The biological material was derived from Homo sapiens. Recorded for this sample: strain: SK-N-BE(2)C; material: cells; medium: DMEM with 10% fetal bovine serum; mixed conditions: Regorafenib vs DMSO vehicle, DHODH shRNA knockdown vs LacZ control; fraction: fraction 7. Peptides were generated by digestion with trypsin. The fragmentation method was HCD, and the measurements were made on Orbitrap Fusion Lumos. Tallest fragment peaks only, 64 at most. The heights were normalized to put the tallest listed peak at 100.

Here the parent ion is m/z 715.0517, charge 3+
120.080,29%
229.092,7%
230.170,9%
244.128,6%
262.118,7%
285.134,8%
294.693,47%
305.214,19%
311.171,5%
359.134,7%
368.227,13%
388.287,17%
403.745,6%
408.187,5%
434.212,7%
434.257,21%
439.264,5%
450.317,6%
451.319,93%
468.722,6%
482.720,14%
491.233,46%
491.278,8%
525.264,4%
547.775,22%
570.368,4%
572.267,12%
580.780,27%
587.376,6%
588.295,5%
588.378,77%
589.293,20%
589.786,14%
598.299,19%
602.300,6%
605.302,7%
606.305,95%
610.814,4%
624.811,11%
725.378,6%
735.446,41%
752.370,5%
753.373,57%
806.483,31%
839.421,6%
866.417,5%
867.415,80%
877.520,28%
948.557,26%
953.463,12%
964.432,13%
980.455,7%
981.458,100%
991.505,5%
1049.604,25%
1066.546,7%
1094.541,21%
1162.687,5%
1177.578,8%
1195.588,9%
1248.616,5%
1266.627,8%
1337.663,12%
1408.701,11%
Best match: (+304.21)-EGDFNNLTAAAFHK(+304.21)
Conf.: firm, 99%
Modifications: a TMTpro tag on the N-terminus and a TMTpro tag on K14 | Theoretical neutral mass: 2142.1355 Da | Mass error: -1.0 ppm | Bond coverage: 13 of 13 | Species: Homo sapiens | Measured neutral mass: 2142.133 Da | Residues the ladder does not order: none
Marked peaks: 451.319 [y1 +K(+304.21)]; 588.378 [y2 +H]; 294.693 [y2++]; 735.446 [y3 +F]; 368.227 [y3++]; 806.483 [y4 +A]; 403.745 [y4++]; 877.520 [y5 +A]; 439.264 [y5++]; 948.557 [y6 +A]; 1049.604 [y7 +T]; 1162.687 [y8 +L]; 434.257 [b1 +(+304.21)-E]; 491.278 [b2 +G]; 606.305 [b3 +D]; 753.373 [b4 +F]; 867.415 [b5 +N]; 981.458 [b6 +N]; 1094.541 [b7 +L]; 1195.588 [b8 +T]; 1266.627 [b9 +A]; 1337.663 [b10 +A]; 1408.701 [b11 +A]; 570.368 [y2-H2O]; 588.295 [b3-H2O]; 964.432 [b6-NH3]; 1177.578 [b8-H2O]; 1248.616 [b9-H2O]; 725.378 [a4]; 839.421 [a5]; 953.463 [a6]; 1066.546 [a7]; 229.092 [int. NN]; 244.128 [int. TAA]; 262.118 [int. FN]; 285.134 [int. FH]; 120.080 [Imm-F]; 305.214 [whole tag]